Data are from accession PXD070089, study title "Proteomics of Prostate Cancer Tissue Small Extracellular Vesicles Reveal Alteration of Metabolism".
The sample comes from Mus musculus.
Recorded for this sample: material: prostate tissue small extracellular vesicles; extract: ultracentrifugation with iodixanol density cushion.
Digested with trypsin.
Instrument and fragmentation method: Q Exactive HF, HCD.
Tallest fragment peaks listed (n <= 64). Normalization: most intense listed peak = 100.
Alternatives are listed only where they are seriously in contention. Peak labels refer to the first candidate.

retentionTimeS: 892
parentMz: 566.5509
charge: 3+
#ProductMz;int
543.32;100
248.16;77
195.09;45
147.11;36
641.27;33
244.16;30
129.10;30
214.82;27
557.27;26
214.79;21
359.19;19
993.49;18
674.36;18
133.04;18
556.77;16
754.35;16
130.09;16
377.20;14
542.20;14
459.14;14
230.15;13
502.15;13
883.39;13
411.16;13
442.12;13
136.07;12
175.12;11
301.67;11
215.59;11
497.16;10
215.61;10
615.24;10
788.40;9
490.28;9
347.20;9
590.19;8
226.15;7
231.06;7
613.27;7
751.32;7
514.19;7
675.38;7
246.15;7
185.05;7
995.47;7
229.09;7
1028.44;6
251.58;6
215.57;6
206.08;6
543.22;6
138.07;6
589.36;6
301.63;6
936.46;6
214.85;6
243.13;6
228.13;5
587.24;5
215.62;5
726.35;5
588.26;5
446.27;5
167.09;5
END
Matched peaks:
147.11  y1 +K
244.16  y2 +P
359.19  y3 +D
588.26  y5 +ND
751.32  y6 +Y
542.20  y9(2+) +C[Carbamidomethyl]GD
502.15  b4
251.58  b4(2+)
615.24  b5 +L
129.10  y1-H2O
130.09  y1-NH3
226.15  y2-H2O
587.24  a5
133.04  C(cam) immonium
136.07  Y immonium
Leading candidate: HM[Oxidation]C[Carbamidomethyl]GLC[Carbamidomethyl]GDYNDDPK (very high, 99%)
Mods: oxidation on M2, carbamidomethylation on C3 and carbamidomethylation on C6; Elemental formula: C67H100N20O26S3; Theoretical neutral mass: 1696.6280 Da; Intensity explained: 24%; Bond coverage: 7 of 13; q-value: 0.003; Protein's organism: Mus musculus; Order not fixed by the main ion series: H1-G4, C6-D8, N10-D11
Likely also present: DDNNMPVTAR/2 at m/z 566.76, with y1 175.12, b2 231.06, y2 246.15, y3 347.20, y4 446.27, b4 459.14, y5 543.32, b5 590.19, y6 674.36, y7 788.40